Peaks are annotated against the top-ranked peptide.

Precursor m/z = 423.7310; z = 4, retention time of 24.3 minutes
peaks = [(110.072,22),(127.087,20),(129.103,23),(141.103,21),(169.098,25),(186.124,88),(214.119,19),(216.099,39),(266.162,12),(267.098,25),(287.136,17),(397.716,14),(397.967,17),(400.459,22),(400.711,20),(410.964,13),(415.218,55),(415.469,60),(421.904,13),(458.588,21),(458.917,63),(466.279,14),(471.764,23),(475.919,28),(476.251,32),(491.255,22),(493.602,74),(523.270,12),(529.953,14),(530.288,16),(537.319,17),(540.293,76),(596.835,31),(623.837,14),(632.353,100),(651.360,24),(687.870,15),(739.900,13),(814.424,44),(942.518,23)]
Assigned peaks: 110.072 imm H | 129.103 y1-H2O | 186.124 a2 | 214.119 b2 | 216.099 internal SQ | 266.162 internal HK | 287.136 internal SQA | 421.904 y10+++ | 466.279 y3 | 471.764 y7++ | 493.602 y12+++ | 537.319 y4 | 540.293 y8++ | 596.835 y9++ | 623.837 y10-NH3++ | 632.353 y10++ | 651.360 y5 | 687.870 y11-NH3++ | 739.900 y12++ | 814.424 y6 | 942.518 y7
Possible identities:
  NVSQAIHKYNAYRK (confident, 99%)
Theoretical neutral mass: 1690.8903 Da | Bond coverage: 9 of 13 | Organism: Homo sapiens | Neutral mass: 1690.895 Da | Order taken from the database: N1-V2, S3-Q4, Y12-K14

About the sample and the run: Sample species: Homo sapiens. Proteins were subjected to digestion with trypsin. MS/MS fragmentation: HCD.